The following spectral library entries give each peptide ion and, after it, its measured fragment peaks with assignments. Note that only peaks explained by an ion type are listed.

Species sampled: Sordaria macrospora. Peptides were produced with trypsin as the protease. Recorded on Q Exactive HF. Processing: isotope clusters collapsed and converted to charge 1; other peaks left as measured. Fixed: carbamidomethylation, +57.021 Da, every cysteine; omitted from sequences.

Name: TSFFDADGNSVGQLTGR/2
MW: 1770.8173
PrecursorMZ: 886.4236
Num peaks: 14
175.119 33 y_1+
232.140 24 y_2+
318.145 68 b_3-H2O+
333.188 34 y_3+
446.273 29 y_4+
631.354 97 y_6+
730.422 30 y_7+
817.452 48 y_8+
988.517 97 y_10+
1103.547 61 y_11+
1174.580 77 y_12+
1272.589 21 y_13-NH3+
1289.609 100 y_13+
1436.679 43 y_14+
Posterior probability: 90%

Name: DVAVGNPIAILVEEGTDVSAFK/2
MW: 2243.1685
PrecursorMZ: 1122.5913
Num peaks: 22
183.150 15 int PI-CO
187.107 15 a_2+
211.145 12 int PI
215.103 33 b_2+
282.181 14 int PIA
286.140 61 b_3+
385.211 10 b_4+
452.255 17 y_4+
539.249 14 b_6-NH3+
551.324 19 y_5+
556.279 14 b_6+
666.352 9 y_6+
824.419 25 y_8+
953.458 32 y_9+
1082.502 65 y_10+
1181.571 65 y_11+
1294.650 87 y_12+
1407.739 38 y_13+
1478.777 42 y_14+
1688.910 100 y_16+
1802.955 11 y_17+
1859.970 19 y_18+
Posterior probability: 99%

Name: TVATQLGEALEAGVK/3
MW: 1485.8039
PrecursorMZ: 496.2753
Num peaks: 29
129.102 18 y_1-H2O+
130.086 8 y_1-NH3+
147.113 22 y_1+
155.081 13 int AT-H2O
159.076 8 int GE-CO
173.092 12 int AT
173.129 100 a_2+
187.072 22 int GE
201.087 7 int EA
201.123 49 b_2+
212.102 8 int TQ-H2O
230.113 15 int TQ
258.108 14 int GEA
272.160 15 b_3+
283.141 15 int ATQ-H2O
301.151 19 int ATQ
303.203 20 y_3+
355.202 12 b_4-H2O+
373.207 9 b_4+
374.241 50 y_4+
483.256 23 b_5-H2O+
485.268 9 y_5-H2O+
501.266 26 b_5+
503.283 52 y_5+
616.366 57 y_6+
687.404 66 y_7+
816.443 31 y_8+
873.469 72 y_9+
986.547 19 y_10+
Posterior probability: 99%

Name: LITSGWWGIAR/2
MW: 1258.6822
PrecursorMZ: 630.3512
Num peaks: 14
159.092 6 immonium W
175.120 15 y_1+
187.144 4 int IT-CO
197.129 5 int IT-H2O
199.181 61 a_2+
215.139 6 int IT
227.176 25 b_2+
246.155 4 y_2+
416.262 16 y_4+
602.341 20 y_5+
788.420 8 y_6+
845.442 22 y_7+
932.475 31 y_8+
1033.523 100 y_9+
Posterior probability: 99%